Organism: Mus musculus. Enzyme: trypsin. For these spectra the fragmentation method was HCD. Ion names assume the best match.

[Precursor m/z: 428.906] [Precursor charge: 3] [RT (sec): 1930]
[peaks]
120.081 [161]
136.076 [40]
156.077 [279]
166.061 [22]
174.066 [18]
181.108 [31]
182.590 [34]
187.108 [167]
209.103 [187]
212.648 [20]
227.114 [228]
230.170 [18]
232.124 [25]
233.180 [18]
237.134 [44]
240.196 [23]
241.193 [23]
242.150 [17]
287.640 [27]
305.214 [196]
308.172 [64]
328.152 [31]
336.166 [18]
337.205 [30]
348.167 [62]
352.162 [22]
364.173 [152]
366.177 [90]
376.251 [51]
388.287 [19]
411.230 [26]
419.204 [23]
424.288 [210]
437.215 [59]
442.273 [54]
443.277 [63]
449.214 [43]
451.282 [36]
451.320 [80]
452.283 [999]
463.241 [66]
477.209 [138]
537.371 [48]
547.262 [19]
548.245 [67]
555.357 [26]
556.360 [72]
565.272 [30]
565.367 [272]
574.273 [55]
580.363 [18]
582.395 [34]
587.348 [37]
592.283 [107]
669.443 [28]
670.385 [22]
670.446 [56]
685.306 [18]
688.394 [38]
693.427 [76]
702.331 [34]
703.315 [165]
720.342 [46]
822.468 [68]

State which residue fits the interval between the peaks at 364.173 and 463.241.
Gap: 99.068 | Match: valine (V) | Residue mass: 99.068

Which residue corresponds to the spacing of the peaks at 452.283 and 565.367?
The spacing comes out at 113.084. That corresponds to leucine or isoleucine (L/I), residue mass 113.084.

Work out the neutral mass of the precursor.
The m/z less the proton mass (1.00728), all multiplied by 3, is 1283.696 Da.

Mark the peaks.
imm(F) (120.081) | y1 (156.077) | y3^2 (182.590) | y2-H2O (209.103) | y2 (227.114) | y4^2 (232.124) | internal-VH (237.134) | internal-IQ (242.150) | y5-H2O^2 (287.640) | whole tag (305.214) | internal-VHA (308.172) | internal-EVH-H2O (348.167) | y6-NH3^2 (352.162) | y3 (364.173) | internal-EVH (366.177) | a1 (424.288) | internal-EVHA (437.215) | b1 (452.283) | y4 (463.241) | a2 (537.371) | b2 (565.367) | y5-H2O (574.273) | y5 (592.283) | b3 (693.427) | y6-H2O (702.331) | y6-NH3 (703.315) | y6 (720.342) | b4 (822.468)

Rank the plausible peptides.
[TMTpro]-FIQEVHAH
ID confidence: 99%